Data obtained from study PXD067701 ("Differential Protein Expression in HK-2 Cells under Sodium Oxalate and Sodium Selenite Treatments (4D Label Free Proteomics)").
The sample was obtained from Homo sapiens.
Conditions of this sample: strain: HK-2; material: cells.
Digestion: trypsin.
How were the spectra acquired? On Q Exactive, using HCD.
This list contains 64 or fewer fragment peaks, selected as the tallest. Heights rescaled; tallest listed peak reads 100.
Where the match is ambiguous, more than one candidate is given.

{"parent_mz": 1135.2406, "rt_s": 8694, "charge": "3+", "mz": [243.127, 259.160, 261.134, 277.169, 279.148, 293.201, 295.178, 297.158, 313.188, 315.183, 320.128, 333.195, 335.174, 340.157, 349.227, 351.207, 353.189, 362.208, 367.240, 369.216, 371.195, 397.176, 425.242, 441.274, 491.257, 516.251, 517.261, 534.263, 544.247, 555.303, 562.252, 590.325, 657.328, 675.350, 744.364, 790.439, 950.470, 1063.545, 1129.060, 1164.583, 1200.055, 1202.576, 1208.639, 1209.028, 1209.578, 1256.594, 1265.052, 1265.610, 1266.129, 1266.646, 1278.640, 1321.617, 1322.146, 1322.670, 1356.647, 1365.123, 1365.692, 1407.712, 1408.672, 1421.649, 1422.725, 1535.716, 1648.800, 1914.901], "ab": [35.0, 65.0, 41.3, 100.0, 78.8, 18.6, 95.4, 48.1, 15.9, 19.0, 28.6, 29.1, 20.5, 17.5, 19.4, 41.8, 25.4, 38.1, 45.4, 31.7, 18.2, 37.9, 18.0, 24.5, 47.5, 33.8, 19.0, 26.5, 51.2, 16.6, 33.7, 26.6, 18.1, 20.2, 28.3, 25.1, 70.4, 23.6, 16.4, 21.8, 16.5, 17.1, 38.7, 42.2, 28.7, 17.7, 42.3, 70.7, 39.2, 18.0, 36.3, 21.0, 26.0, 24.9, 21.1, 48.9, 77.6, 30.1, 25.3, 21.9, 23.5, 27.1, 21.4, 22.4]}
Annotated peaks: y3 +SQK = 362.21 | y5 +VE = 590.33 | y7 +SL = 790.44 | y8 +C[Carbamidomethyl] = 950.47 | y9 +I = 1063.55 | y10 +T = 1164.58 | y11 +N = 1278.64 | y13 +QE = 1535.72 | y14 +L = 1648.80 | y16 +HE = 1914.90 | b5 = 562.25 | y20-17^2 = 1200.06 | y21-17^2 = 1256.59 | y23-17^2 = 1356.65 | b3-18 = 340.16 | b4-18 = 397.18 | b5-18 = 544.25 | b6-18 = 657.33 | b7-18 = 744.36 | int ELQ = 371.20
Sequences that fit:
- ELDGFLSILC[Carbamidomethyl]NNLHELQENTIC[Carbamidomethyl]SLVESQK (very likely, 90%)
Molecular formula: C145H235N39O51S2 | Calculated mass: 3402.6436 Da | Precursor mass error: +16.6 ppm | Matched intensity: 27% | Bonds covered: 11 of 28 | From protein: Kinesin-like protein KIF11 (KIF11, P52732) | Position in protein: 674-702 | Order not fixed by the main ion series: E1-F5, L6-L13, H14-E15, Q17-E18, S23-L24, V25-E26, S27-K29